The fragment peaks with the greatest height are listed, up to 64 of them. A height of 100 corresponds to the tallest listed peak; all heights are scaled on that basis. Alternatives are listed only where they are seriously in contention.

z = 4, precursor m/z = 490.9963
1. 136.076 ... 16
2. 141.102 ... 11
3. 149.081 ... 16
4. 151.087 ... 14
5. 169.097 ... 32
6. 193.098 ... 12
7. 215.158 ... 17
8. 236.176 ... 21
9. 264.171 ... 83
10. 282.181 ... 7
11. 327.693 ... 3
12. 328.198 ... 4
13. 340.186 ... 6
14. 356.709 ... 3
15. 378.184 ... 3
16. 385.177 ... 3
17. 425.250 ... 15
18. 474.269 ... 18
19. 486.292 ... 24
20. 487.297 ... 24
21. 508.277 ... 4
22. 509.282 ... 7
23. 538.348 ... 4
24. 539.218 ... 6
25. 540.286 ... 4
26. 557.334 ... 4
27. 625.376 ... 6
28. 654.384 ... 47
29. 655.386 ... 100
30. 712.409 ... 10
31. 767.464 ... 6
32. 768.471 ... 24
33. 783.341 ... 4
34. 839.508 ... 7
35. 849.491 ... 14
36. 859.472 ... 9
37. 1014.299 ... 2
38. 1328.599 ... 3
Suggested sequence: GENHTPFVGYFSSHLLR [fairly high, 90%]
Calculated mass: 1959.9591 Da; Protein's organism: Plasmodium falciparum; Observed mass: 1959.956 Da; Residues the ladder does not order: G1-T5, P6-F7, G9-Y10, H14-R17
Peaks accounted for:
136.08	immonium Y
356.71	y6(2+)
538.35	y4
539.22	b5
540.29	y9(2+)
625.38	y5
712.41	y6
783.34	b7
859.47	y7

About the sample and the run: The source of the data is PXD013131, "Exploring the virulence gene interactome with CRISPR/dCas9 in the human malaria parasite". The sample comes from Plasmodium falciparum 3D7. Recorded for this sample: strain: 3D7. Proteolysis: trypsin. Acquisition details: instrument Q Exactive HF-X, fragmentation HCD.